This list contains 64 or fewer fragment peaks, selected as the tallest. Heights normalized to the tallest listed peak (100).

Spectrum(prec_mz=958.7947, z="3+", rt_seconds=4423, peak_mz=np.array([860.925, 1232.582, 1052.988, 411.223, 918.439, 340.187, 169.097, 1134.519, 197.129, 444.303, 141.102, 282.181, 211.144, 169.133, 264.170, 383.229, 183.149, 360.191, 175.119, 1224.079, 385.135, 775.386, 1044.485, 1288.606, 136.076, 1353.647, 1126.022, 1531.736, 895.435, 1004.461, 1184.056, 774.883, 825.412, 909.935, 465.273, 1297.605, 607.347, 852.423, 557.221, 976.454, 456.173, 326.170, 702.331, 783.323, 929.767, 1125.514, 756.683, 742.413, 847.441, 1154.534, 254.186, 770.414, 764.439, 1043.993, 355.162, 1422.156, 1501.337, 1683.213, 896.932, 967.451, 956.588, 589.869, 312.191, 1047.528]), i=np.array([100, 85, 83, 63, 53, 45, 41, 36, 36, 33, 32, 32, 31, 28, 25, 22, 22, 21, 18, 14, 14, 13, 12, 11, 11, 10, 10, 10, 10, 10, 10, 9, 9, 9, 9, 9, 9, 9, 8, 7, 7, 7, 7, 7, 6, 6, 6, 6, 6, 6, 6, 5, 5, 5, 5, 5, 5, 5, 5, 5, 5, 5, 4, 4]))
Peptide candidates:
* APLEPVYPGDN[+0.9840]ATPEQMAQYAADLRR | 0.99
Theoretical neutral mass: 2873.3654 Da
Mass error: -1.1 ppm
Cleavages seen: 13 of 25
Protein: Pancreatic polypeptide prohormone (PPY, P01298)
Location: 30-55
Measured neutral mass: 2873.362 Da
Ions assigned: 136.076 is imm. Y; 141.102 is a2; 169.097 is b2; 169.133 is internal PV-28; 175.119 is y1; 183.149 is internal PL-28; 197.129 is internal PV; 211.144 is internal PL; 254.186 is a3; 264.170 is b3-18; 282.181 is b3; 326.170 is internal EPV; 340.187 is internal PLE; 355.162 is internal PEQ; 360.191 is internal PVY; 383.229 is a4; 385.135 is internal PGDN[+0.9840]; 411.223 is b4; 444.303 is y3; 456.173 is internal PGDN[+0.9840]A; 557.221 is internal PGDN[+0.9840]AT; 607.347 is b6; 742.413 is a7; 770.414 is b7; 774.883 is y13^2; 775.386 is y13^2 M+1; 825.412 is y14^2; 847.441 is y7-17; 860.925 is y15^2; 918.439 is y16^2; 1004.461 is y18^2; 1043.993 is y19-18^2; 1044.485 is y19-17^2; 1052.988 is y19^2; 1125.514 is y20-18^2; 1126.022 is y20-18^2 M+1; 1134.519 is y20^2; 1154.534 is b11; 1184.056 is y21^2; 1224.079 is y22-17^2; 1232.582 is y22^2; 1353.647 is y24^2; 1531.736 is y13-17

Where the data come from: Organism: Homo sapiens. Fragmentation technique: HCD.